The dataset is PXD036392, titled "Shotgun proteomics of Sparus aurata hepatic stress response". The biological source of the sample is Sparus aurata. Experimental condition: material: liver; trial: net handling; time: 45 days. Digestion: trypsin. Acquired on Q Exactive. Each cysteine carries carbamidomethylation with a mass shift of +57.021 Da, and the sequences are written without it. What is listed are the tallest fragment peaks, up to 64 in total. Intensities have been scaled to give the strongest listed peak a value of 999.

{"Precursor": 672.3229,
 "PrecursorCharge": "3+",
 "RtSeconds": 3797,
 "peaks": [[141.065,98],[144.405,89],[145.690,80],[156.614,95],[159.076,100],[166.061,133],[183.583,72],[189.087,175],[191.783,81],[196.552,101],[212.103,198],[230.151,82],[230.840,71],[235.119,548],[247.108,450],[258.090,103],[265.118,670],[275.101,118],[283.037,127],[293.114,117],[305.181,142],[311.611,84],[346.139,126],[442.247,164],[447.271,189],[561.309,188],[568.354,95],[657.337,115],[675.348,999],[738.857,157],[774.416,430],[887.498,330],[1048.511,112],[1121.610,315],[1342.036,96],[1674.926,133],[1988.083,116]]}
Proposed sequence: EYAGTQEDPHIVPCIGTK
Confidence: high
Mods: only the fixed ones | Precursor error: +0.1 ppm | Intensity explained: 66% | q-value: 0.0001 | Organism: Sparus aurata | Measured neutral mass: 2013.947 Da | Order not fixed by the main ion series: E1-Y2, A3-D8, P9-H10, P13-I15, G16-K18
Peaks accounted for: GT-H2O internal = 141.07; GT internal = 159.08; y2-H2O = 230.15; PH internal = 235.12; PC internal = 258.09; a2 = 265.12; b2-H2O = 275.10; b2 = 293.11; y3 = 305.18; b3-H2O = 346.14; PHIV internal = 447.27; y10^2+ = 561.31; y6-H2O = 657.34; y6 = 675.35; y13-NH3^2+ = 738.86; y7 = 774.42; y8 = 887.50; y10 = 1121.61